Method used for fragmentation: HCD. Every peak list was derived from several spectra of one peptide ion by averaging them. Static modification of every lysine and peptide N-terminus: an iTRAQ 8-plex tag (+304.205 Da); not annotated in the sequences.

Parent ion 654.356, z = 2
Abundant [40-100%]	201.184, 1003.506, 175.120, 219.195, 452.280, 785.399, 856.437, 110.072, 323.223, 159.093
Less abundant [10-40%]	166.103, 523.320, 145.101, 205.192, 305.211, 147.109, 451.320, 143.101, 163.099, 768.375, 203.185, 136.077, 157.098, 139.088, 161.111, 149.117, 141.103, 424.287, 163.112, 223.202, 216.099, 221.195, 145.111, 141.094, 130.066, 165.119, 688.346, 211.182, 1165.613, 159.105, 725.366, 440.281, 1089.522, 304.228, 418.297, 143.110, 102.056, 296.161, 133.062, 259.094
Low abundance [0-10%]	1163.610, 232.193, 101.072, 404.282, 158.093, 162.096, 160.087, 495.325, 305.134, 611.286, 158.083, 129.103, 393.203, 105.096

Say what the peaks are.
175.120	y1
688.346	y5
785.399	y6
393.203	y6^2+
856.437	y7
452.280	b1
523.320	b2
158.093	y1-NH3
768.375	y6-NH3
424.287	a1
495.325	a2
296.161	internal PPT
611.286	internal PPTWE
102.056	immonium E
159.093	immonium W
305.211	intact tag

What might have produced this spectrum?
FAPPTWER
Estimated confidence: 99%

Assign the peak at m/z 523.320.
At m/z 523.320: b2, corresponding to the first 2 residues (FA), charge 1+.